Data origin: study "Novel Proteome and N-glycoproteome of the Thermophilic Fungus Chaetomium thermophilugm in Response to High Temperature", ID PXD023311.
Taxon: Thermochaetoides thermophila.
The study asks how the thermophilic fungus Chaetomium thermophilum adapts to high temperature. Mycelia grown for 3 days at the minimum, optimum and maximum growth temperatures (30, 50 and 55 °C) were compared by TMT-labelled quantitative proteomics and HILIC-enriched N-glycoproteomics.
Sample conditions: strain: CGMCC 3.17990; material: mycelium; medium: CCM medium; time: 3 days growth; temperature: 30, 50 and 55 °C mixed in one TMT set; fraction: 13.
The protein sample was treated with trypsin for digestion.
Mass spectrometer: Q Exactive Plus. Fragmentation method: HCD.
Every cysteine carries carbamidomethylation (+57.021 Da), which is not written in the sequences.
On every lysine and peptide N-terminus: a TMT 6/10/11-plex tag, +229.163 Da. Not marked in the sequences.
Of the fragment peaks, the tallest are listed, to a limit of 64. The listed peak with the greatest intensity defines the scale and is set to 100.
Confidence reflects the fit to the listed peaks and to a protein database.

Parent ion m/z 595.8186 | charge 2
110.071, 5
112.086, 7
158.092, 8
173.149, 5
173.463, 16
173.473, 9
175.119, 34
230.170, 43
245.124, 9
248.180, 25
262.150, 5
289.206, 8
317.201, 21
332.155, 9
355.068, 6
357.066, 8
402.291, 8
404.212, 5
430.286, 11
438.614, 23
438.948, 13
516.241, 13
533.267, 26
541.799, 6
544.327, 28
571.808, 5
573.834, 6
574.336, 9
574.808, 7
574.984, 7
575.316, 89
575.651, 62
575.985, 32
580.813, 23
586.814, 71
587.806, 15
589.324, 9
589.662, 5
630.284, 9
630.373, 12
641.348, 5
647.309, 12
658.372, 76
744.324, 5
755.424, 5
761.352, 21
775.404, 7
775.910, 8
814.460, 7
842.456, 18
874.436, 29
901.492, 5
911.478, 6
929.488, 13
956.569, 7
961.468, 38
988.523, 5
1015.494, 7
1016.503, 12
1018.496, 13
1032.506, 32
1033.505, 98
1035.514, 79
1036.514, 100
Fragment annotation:
- 175.119: y1 +R
- 262.150: y2 +S
- 533.267: y5 +PSS
- 647.309: y6 +N
- 761.352: y7 +N
- 874.436: y8 +L
- 317.201: b1 +S
- 430.286: b2 +L
- 544.327: b3 +N
- 658.372: b4 +N
- 755.424: b5 +P
- 842.456: b6 +S
- 929.488: b7 +S
- 158.092: y1-NH3
- 245.124: y2-NH3
- 332.155: y3-NH3
- 516.241: y5-NH3
- 630.284: y6-NH3
- 744.324: y7-NH3
- 641.348: b4-NH3
- 911.478: b7-H2O
- 289.206: a1
- 402.291: a2
- 630.373: a4
- 814.460: a6
- 901.492: a7
- 586.814: precursor-H2O++
- 112.086: R-NH3 immonium
- 230.170: cleaved tag
Shortlist:
* SLNNPSSSR (0.99)
PTMs: only the fixed ones
Precursor error: -2.3 ppm
Bond coverage: 8 of 8
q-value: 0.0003
From protein: Uncharacterized protein (CTHT_0058190, G0SCR8)
Location: 122-130
Precursor neutral mass: 1189.623 Da
Stretches of unproven order: none